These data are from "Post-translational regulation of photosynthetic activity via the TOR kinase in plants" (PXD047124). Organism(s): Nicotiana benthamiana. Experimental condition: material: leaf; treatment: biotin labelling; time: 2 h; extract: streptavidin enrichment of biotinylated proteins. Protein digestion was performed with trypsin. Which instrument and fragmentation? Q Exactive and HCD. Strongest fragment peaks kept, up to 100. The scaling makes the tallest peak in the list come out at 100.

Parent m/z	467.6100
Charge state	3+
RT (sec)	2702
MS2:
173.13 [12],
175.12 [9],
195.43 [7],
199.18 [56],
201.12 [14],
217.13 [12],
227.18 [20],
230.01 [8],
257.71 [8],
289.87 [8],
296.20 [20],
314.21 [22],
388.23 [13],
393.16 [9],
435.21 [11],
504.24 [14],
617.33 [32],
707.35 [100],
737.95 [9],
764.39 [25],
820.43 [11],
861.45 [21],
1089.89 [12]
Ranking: {"ILSLLPFLNNEK": "99%"}
PTMs: none
Calculated mass: 1399.8075 Da
Precursor error: +0.5 ppm
Backbone bonds with an ion: 6 of 11
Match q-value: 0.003
Order not shown by the fragments: N9-K12
Assigned peaks: int(LS-CO) at 173.13, a2 at 199.18, int(LS) at 201.12, b2 at 227.18, b3-H2O at 296.20, b3 at 314.21, y4 at 504.24, y5 at 617.33, y6 at 764.39, y7 at 861.45